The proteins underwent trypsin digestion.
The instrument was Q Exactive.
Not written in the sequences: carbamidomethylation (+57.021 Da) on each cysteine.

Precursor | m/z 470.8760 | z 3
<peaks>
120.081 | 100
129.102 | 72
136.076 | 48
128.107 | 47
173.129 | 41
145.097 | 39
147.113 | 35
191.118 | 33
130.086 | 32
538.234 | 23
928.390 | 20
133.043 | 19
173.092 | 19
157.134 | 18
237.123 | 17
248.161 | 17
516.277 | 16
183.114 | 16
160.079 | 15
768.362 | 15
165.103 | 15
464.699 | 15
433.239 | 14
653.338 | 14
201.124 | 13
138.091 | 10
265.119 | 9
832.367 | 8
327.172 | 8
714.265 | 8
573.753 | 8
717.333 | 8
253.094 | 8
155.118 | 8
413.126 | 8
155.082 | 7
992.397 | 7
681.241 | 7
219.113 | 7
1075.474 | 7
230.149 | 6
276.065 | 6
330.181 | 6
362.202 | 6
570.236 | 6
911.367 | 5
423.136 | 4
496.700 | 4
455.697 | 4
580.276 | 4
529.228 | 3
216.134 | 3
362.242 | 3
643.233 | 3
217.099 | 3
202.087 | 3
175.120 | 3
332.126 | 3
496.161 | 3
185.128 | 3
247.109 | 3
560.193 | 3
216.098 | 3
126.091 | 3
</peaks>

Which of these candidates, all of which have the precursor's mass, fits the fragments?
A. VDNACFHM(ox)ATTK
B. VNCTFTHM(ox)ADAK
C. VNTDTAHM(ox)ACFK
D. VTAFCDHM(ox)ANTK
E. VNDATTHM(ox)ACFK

Choice D, VTAFCDHM(ox)ANTK. b and y ions that find a matching peak: 2 for A, 1 for B, 1 for C, 11 for D and 2 for E.

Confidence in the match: 0.99
Fragment annotation: 120.081 (Imm-F) | 129.102 (y1-H2O) | 130.086 (y1-NH3) | 133.043 (Imm-C(cam)) | 147.113 (y1) | 173.092 (y3-NH3++) | 173.129 (a2) | 183.114 (b2-H2O) | 201.124 (b2) | 230.149 (y2-H2O) | 248.161 (y2) | 362.202 (y3) | 413.126 (internal CDH) | 423.136 (internal FCD) | 433.239 (y4) | 464.699 (y8-CH4SO++) | 496.700 (y8++) | 516.277 (y5-CH4SO) | 538.234 (y9-CH4SO++) | 560.193 (internal FCDH) | 570.236 (y9++) | 580.276 (y5) | 653.338 (y6-CH4SO) | 717.333 (y6) | 768.362 (y7-CH4SO) | 832.367 (y7) | 928.390 (y8-CH4SO) | 992.397 (y8)